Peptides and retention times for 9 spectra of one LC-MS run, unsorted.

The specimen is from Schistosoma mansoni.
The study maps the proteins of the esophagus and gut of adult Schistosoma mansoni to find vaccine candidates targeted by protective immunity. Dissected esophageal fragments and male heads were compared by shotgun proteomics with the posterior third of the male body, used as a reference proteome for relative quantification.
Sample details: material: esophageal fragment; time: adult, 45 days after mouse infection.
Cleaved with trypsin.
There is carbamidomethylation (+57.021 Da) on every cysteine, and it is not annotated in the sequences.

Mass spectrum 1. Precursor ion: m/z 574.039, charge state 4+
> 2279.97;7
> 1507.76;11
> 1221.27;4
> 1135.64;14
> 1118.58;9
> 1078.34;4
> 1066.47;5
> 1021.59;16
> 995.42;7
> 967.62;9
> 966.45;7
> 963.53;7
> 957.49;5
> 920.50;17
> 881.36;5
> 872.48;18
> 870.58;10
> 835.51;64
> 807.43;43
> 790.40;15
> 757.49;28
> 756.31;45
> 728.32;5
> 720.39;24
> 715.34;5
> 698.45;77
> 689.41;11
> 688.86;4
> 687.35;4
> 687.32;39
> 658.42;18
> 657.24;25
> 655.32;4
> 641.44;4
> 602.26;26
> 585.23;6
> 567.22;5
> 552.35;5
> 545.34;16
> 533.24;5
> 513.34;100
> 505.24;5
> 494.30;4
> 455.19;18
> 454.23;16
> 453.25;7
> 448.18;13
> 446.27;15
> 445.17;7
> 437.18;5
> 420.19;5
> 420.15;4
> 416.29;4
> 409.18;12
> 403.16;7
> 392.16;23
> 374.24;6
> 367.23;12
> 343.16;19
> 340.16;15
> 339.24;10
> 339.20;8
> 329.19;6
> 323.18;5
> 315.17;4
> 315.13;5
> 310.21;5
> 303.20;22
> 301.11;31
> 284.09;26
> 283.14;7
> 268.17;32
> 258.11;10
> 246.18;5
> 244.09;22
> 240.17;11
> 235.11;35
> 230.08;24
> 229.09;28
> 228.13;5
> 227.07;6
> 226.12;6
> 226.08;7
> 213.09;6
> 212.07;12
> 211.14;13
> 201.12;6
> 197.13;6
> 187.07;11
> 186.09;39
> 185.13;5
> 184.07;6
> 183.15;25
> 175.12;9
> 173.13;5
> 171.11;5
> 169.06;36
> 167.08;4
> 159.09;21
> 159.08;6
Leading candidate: GQDFPGIADQENWHGKPLGVK [99%]
Explained peaks: 159.09 = Imm-W, 169.06 = b2-NH3, 186.09 = b2, 246.18 = y2, 268.17 = int PGI, 284.09 = b3-NH3, 301.11 = b3, 303.20 = y3, 315.13 = int ADQ, 323.18 = int HGK, 339.20 = int PGIA, 339.24 = int KPL, 367.23 = int PLGV, 416.29 = y4, 420.19 = a4, 448.18 = b4, 454.23 = int PGIAD, 513.34 = y5, 585.23 = b6-NH3, 602.26 = b6, 641.44 = y6, 687.35 = a7, 698.45 = y7, 715.34 = b7, 835.51 = y8, 1021.59 = y9, 1135.64 = y10, 1507.76 = y13
Probably mixed in: HFCPDVPIVLVGNKK, 3+, precursor 574.98. Ions: 445.17 = b3, 446.27 = y4, 545.34 = y5, 657.24 = b5, 658.42 = y6, 756.31 = b6, 757.49 = y7, 870.58 = y8, 966.45 = b8, 967.62 = y9
RT (min): 46.5

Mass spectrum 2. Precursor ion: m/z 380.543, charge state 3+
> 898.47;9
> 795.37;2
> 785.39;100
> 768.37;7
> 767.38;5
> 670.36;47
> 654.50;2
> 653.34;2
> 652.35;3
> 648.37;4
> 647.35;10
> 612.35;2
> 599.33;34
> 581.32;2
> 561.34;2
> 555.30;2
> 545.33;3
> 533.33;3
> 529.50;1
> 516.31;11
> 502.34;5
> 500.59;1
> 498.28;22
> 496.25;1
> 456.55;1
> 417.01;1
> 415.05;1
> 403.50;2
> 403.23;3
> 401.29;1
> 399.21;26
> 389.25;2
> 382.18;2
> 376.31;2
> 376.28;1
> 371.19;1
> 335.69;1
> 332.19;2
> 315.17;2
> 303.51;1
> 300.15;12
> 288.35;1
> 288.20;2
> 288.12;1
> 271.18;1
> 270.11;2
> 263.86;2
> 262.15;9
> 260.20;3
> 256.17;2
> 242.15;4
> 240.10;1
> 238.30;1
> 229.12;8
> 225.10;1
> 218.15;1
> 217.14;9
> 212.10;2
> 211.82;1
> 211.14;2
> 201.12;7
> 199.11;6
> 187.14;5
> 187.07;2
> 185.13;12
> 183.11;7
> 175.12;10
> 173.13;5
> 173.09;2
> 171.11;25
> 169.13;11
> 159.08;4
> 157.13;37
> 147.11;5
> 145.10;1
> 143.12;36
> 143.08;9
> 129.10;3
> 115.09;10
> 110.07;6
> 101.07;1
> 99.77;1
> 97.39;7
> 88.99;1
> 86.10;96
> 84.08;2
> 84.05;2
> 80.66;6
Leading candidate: VAALDATVHSR [99%]
Explained peaks: 86.10 = Imm-L/I, 110.07 = Imm-H, 115.09 = int AA-CO, 143.08 = int AA, 143.12 = a2, 145.10 = int AT-CO, 157.13 = int AL-CO, 159.08 = int DA-CO, 171.11 = b2, 173.09 = int AT, 173.13 = int TV-CO, 175.12 = y1, 183.11 = int TV-H2O, 185.13 = int AL, 187.07 = int DA, 201.12 = int TV, 225.10 = int HS, 229.12 = int LD, 242.15 = b3, 256.17 = int AAL, 262.15 = y2, 270.11 = int DAT-H2O, 288.12 = int DAT, 300.15 = int ALD, 335.69 = y6^2, 371.19 = int AALD, 382.18 = y3-NH3, 399.21 = y3, 498.28 = y4, 599.33 = y5, 652.35 = y6-H2O, 653.34 = y6-NH3, 670.36 = y6, 767.38 = y7-H2O, 768.37 = y7-NH3, 785.39 = y7, 898.47 = y8
Probably mixed in: IMIANAK, 2+, precursor 380.72. Ions: 147.11 = y1, 218.15 = y2, 332.19 = y3, 403.23 = y4, 516.31 = y5, 647.35 = y6
RT (min): 26.1

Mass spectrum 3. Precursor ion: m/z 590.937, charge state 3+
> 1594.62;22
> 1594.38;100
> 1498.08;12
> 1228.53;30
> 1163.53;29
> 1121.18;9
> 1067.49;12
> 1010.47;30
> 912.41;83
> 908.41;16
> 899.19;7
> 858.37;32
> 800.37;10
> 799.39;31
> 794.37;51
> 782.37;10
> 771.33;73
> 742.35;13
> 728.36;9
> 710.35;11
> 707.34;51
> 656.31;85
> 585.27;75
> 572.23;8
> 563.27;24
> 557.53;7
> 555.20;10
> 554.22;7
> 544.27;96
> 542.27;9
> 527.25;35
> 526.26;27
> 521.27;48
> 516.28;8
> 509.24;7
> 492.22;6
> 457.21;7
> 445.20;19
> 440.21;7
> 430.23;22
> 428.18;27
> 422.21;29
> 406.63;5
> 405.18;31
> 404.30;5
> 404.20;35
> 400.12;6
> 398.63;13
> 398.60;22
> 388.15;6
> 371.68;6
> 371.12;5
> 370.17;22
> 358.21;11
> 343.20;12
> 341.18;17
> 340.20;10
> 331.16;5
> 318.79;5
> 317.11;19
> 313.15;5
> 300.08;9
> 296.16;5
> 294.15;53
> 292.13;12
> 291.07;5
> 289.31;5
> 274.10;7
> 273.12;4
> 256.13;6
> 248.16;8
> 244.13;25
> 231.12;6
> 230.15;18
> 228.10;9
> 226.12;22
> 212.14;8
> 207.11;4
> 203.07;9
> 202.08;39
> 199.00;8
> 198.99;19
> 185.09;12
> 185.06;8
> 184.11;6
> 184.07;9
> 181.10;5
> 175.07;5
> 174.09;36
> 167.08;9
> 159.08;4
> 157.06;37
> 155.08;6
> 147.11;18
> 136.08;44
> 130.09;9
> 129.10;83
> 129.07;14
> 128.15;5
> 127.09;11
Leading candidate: NSDKVPSANSDAYQM(ox)K [99%]
Explained peaks: 129.10 = y1-H2O, 130.09 = y1-NH3, 136.08 = Imm-Y, 147.11 = y1, 159.08 = int SA, 167.08 = int PS-H2O, 174.09 = a2, 175.07 = int SD-CO, 184.07 = b2-H2O, 185.06 = b2-NH3, 185.09 = int PS, 202.08 = b2, 203.07 = int SD, 230.15 = y2-CH4SO, 244.13 = int DK, 256.13 = int PSA, 273.12 = int SAN, 274.10 = int SDA, 292.13 = int YQ, 294.15 = y2, 300.08 = b3-NH3, 313.15 = int SDK-H2O, 317.11 = b3, 331.16 = int SDK, 343.20 = int DKV, 358.21 = y3-CH4SO, 370.17 = int PSAN, 388.15 = int ANSD, 404.20 = y3-H2O, 405.18 = y3-NH3, 422.21 = y3, 428.18 = b4-NH3, 430.23 = int SDKV, 445.20 = b4, 492.22 = b10-NH3^2, 516.28 = a5, 521.27 = y4-CH4SO, 526.26 = b5-H2O, 527.25 = b5-NH3, 544.27 = b5, 572.23 = int PSANSD, 585.27 = y4, 656.31 = y5, 707.34 = y6-CH4SO, 710.35 = b7-H2O, 728.36 = b7, 771.33 = y6, 782.37 = b8-NH3, 794.37 = y7-CH4SO, 799.39 = b8, 858.37 = y7, 908.41 = y8-CH4SO, 1163.53 = y11-CH4SO
RT (min): 22.7

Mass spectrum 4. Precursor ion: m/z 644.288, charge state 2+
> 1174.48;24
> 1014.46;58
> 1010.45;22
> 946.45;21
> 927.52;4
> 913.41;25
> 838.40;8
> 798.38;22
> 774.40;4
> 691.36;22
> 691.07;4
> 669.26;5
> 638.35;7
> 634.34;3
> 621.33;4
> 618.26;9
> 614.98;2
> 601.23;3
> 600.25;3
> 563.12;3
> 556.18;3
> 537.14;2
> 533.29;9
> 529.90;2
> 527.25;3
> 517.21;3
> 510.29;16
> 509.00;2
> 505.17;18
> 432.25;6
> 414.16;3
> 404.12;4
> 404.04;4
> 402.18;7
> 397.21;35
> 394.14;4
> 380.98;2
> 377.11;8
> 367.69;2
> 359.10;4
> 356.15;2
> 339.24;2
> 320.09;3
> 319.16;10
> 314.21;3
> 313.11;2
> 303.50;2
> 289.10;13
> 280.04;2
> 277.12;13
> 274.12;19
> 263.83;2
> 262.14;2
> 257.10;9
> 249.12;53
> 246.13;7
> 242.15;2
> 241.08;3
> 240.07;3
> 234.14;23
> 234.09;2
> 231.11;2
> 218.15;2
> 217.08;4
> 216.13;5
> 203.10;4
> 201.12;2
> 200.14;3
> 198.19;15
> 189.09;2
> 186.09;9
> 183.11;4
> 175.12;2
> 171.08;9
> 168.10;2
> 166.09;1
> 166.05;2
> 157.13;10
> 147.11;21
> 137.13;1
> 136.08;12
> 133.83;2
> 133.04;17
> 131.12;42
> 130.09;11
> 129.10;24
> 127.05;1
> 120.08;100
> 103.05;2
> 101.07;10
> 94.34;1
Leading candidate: ICTDCQIYSK [99%]
Explained peaks: 101.07 = Imm-Q, 129.10 = y1-H2O, 130.09 = y1-NH3, 133.04 = Imm-C(cam), 136.08 = Imm-Y, 147.11 = y1, 216.13 = y2-H2O, 234.14 = y2, 246.13 = a2, 274.12 = b2, 359.10 = int CTD-H2O, 377.11 = int CTD, 397.21 = y3, 402.18 = int CQI, 404.12 = int DCQ, 505.17 = int TDCQ, 510.29 = y4, 517.21 = int DCQI, 537.14 = int CTDC, 621.33 = y5-NH3, 638.35 = y5, 798.38 = y6, 913.41 = y7, 1014.46 = y8, 1174.48 = y9
RT (min): 30.2

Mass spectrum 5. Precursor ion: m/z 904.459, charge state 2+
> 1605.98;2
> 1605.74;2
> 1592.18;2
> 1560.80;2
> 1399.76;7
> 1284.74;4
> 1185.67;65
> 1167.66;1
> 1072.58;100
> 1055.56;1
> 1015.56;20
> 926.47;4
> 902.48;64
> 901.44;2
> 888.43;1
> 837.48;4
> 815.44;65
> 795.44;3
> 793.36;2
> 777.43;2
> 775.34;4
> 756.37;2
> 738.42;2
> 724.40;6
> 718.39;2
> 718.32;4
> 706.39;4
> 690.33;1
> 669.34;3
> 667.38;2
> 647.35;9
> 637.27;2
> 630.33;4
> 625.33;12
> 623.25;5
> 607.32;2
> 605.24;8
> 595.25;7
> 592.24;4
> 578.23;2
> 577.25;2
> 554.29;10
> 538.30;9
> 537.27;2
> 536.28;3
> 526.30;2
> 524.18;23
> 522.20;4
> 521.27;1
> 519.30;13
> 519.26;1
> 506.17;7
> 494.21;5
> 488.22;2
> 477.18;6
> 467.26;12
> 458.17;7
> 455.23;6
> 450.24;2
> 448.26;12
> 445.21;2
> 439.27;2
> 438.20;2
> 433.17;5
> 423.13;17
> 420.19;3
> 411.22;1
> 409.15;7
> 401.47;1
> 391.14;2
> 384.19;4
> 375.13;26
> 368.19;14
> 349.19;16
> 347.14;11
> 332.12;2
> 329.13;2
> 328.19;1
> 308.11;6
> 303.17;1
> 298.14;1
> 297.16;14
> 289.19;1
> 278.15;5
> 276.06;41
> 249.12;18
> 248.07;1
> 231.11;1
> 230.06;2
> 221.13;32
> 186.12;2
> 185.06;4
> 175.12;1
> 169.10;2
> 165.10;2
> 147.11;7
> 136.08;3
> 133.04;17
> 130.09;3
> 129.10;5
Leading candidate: TFCDVLGLSPAQAVAMK [99%]
Explained peaks: 129.10 = y1-H2O, 130.09 = y1-NH3, 133.04 = Imm-C(cam), 147.11 = y1, 169.10 = int PA, 221.13 = a2, 231.11 = b2-H2O, 248.07 = int CD-CO, 249.12 = b2, 276.06 = int CD, 278.15 = y2, 297.16 = int PAQ, 308.11 = int FC, 328.19 = int DVL, 349.19 = y3, 368.19 = int PAQA, 375.13 = int CDV, 384.19 = int SPAQ, 391.14 = b3-H2O, 409.15 = b3, 423.13 = int FCD, 448.26 = y4, 467.26 = int PAQAV, 488.22 = int CDVL, 506.17 = b4-H2O, 519.30 = y5, 522.20 = int FCDV, 524.18 = b4, 538.30 = int PAQAVA, 595.25 = a5, 605.24 = b5-H2O, 623.25 = b5, 630.33 = y6-NH3, 647.35 = y6, 718.32 = b6-H2O, 718.39 = y7, 775.34 = b7-H2O, 793.36 = b7, 815.44 = y8, 888.43 = b8-H2O, 902.48 = y9, 1015.56 = y10, 1055.56 = y11-NH3, 1072.58 = y11, 1167.66 = y12-H2O, 1185.67 = y12, 1284.74 = y13, 1399.76 = y14
RT (min): 65.0

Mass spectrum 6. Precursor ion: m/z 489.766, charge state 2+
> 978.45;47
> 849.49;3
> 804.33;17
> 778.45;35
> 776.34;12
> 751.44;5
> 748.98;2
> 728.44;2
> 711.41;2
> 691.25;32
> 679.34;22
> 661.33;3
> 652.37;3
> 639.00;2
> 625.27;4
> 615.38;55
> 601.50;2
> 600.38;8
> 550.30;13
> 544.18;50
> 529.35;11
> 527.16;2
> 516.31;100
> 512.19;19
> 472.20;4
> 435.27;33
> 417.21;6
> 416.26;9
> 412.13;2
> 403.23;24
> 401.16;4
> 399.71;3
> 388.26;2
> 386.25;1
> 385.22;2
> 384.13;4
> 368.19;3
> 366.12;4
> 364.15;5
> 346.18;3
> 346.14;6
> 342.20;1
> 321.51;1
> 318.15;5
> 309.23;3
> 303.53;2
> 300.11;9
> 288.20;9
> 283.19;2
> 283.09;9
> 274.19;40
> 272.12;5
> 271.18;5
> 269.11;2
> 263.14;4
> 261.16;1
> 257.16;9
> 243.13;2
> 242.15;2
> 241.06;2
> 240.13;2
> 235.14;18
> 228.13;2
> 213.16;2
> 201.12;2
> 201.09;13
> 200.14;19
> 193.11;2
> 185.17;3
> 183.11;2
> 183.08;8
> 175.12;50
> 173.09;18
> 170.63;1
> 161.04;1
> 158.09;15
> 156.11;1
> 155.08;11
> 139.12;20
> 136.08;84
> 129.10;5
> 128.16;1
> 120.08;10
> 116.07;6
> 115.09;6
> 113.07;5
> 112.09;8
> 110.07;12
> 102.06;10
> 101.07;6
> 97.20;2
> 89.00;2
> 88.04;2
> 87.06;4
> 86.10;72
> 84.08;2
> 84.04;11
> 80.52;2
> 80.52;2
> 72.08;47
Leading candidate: EAYVLEVR [99%]
Explained peaks: 72.08 = Imm-V, 84.04 = Imm-E-H2O, 86.10 = Imm-L/I, 102.06 = a1, 112.09 = Imm-R-NH3, 136.08 = Imm-Y, 158.09 = y1-NH3, 173.09 = a2, 175.12 = y1, 183.08 = b2-H2O, 185.17 = int VL-CO, 201.09 = b2, 213.16 = int VL, 235.14 = int YV-CO, 243.13 = int LE, 257.16 = y2-NH3, 263.14 = int YV, 274.19 = y2, 342.20 = int VLE, 346.14 = b3-H2O, 364.15 = b3, 385.22 = y3-H2O, 403.23 = y3, 516.31 = y4, 615.38 = y5, 778.45 = y6, 849.49 = y7
RT (min): 41.7

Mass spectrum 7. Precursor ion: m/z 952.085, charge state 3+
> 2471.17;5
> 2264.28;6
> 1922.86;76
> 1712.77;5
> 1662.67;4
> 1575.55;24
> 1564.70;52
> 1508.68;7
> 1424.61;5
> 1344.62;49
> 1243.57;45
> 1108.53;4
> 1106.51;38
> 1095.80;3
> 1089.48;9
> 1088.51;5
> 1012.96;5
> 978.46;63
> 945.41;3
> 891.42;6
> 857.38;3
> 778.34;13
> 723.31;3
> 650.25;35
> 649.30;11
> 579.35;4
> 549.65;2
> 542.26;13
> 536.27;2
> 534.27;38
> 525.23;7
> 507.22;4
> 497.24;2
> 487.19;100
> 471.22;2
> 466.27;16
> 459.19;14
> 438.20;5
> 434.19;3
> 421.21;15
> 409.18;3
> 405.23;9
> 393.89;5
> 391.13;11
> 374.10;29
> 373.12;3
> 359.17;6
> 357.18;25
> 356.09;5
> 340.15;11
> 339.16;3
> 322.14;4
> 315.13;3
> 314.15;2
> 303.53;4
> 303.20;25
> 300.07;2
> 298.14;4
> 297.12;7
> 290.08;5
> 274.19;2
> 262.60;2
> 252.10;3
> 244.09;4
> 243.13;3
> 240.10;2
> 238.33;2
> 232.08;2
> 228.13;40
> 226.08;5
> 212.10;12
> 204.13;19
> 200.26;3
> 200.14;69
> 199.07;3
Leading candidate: NLENACETPNFGYTHQSLEDEMVR [99%]
Explained peaks: 200.14 = a2, 212.10 = int PN, 226.08 = int EN-H2O, 228.13 = b2, 232.08 = int AC, 243.13 = int LE, 244.09 = int EN, 274.19 = y2, 290.08 = int CE, 297.12 = int ENA-H2O, 315.13 = int ENA, 322.14 = int GYT, 339.16 = b3-H2O, 340.15 = b3-NH3, 357.18 = b3, 359.17 = int PNF, 373.12 = int CET-H2O, 391.13 = int CET, 405.23 = y3, 471.22 = b4, 525.23 = b5-NH3, 534.27 = y4, 542.26 = b5, 649.30 = y5, 778.34 = y6, 891.42 = y7, 978.46 = y8, 1088.51 = y9-H2O, 1089.48 = y9-NH3, 1106.51 = y9, 1243.57 = y10, 1344.62 = y11, 1564.70 = y13, 1922.86 = y16
RT (min): 52.1

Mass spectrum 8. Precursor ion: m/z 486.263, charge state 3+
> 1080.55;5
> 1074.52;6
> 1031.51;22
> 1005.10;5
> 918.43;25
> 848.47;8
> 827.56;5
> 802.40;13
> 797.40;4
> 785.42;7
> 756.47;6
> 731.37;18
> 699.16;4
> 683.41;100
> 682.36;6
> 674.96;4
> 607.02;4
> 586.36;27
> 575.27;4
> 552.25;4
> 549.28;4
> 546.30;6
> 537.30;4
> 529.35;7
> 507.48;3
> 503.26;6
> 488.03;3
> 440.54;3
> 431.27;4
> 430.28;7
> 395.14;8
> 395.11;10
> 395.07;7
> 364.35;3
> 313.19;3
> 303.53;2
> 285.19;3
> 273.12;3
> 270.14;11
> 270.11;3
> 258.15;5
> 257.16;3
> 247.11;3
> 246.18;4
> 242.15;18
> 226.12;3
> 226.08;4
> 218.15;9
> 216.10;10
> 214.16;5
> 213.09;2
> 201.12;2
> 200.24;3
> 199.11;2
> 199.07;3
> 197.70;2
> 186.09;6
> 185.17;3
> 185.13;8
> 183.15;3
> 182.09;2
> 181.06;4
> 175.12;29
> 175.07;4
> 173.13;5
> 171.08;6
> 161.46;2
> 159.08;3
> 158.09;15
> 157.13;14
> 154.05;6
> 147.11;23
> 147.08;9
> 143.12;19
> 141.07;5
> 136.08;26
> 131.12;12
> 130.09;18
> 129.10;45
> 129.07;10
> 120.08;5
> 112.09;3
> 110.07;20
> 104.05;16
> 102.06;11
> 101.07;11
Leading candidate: LQAIIDQEDKQR [99%]
Explained peaks: 101.07 = Imm-Q, 102.06 = Imm-E, 112.09 = Imm-R-NH3, 158.09 = y1-NH3, 175.12 = y1, 214.16 = a2, 242.15 = b2, 285.19 = a3, 313.19 = b3, 431.27 = y3, 546.30 = y4, 918.43 = y7, 1031.51 = y8
RT (min): 29.6

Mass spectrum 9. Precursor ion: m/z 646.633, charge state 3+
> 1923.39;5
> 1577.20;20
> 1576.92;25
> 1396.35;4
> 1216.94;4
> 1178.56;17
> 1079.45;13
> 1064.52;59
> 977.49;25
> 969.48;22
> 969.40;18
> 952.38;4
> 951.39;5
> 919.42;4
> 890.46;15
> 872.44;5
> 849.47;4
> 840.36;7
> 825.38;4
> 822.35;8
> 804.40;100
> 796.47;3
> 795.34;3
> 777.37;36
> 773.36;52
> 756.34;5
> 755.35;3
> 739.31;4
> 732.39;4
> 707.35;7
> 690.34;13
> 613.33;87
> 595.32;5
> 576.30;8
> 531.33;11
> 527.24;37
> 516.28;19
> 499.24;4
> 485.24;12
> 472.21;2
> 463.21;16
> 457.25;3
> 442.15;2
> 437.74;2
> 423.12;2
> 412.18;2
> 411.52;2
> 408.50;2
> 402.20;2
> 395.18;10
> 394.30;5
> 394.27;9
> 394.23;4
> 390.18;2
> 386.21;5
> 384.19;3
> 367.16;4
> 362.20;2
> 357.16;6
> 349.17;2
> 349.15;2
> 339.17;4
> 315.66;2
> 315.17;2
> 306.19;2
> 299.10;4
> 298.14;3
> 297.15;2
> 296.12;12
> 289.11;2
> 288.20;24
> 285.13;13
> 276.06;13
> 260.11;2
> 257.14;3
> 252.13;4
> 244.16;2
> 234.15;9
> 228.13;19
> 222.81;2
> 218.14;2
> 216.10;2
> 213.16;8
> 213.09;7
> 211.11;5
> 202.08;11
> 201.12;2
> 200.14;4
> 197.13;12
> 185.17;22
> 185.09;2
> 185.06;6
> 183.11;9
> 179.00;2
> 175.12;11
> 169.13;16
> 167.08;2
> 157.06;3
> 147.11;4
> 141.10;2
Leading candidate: HFQNPDTEPVCPPGSQK [98%]
Explained peaks: 147.11 = y1, 252.13 = int PPG, 257.14 = a2, 285.13 = b2, 339.17 = int PPGS, 357.16 = int PVC, 362.20 = y3, 390.18 = int FQN, 395.18 = b3-H2O, 402.20 = y4-NH3, 499.24 = a4, 516.28 = y5, 527.24 = b4, 595.32 = y6-H2O, 613.33 = y6, 739.31 = b6, 755.35 = y7-H2O, 756.34 = y7-NH3, 773.36 = y7, 822.35 = b7-H2O, 840.36 = b7, 872.44 = y8, 951.39 = b8-H2O, 952.38 = b8-NH3, 969.40 = b8, 969.48 = y9
Probably mixed in: VICDPSYAPNR, 2+, precursor 646.31. Ions: 175.12 = y1, 213.16 = b2, 386.21 = y3, 457.25 = y4, 707.35 = y6, 804.40 = y7, 919.42 = y8, 1079.45 = y9
RT (min): 31.3